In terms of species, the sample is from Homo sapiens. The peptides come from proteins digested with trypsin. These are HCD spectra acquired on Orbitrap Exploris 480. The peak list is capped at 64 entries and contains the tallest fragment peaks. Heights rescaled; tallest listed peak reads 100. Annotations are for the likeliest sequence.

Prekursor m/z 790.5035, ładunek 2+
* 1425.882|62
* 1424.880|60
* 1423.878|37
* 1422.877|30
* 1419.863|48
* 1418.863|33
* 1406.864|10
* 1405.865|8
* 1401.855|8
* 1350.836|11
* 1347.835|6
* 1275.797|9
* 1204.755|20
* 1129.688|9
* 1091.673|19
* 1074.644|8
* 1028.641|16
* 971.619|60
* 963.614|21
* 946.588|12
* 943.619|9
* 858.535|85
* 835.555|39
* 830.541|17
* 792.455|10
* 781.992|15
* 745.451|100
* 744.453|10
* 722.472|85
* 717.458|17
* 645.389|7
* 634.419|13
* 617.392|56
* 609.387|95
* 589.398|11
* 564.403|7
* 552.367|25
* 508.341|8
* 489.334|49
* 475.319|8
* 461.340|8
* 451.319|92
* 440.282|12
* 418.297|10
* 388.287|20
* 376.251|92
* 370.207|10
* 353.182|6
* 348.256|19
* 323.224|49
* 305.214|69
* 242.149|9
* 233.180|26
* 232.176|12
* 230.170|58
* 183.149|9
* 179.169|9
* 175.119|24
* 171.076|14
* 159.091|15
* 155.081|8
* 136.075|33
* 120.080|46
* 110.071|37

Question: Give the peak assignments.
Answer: 451.319 is y1; 552.367 is y2; 609.387 is y3; 722.472 is y4; 835.555 is y5; 963.614 is y6; 1091.673 is y7; 1204.755 is y8; 376.251 is b1; 489.334 is b2; 617.392 is b3; 745.451 is b4; 858.535 is b5; 971.619 is b6; 1028.641 is b7; 1129.688 is b8; 946.588 is y6-NH3; 1074.644 is y7-NH3; 348.256 is a1; 461.340 is a2; 589.398 is a3; 717.458 is a4; 830.541 is a5; 943.619 is a6; 781.992 is precursor-NH3++; 242.149 is internal LQ; 370.207 is internal LQQ; 305.214 is intact tag

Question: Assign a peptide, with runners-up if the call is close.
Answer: [TMTpro]-ALQQILGTK[TMTpro], 99%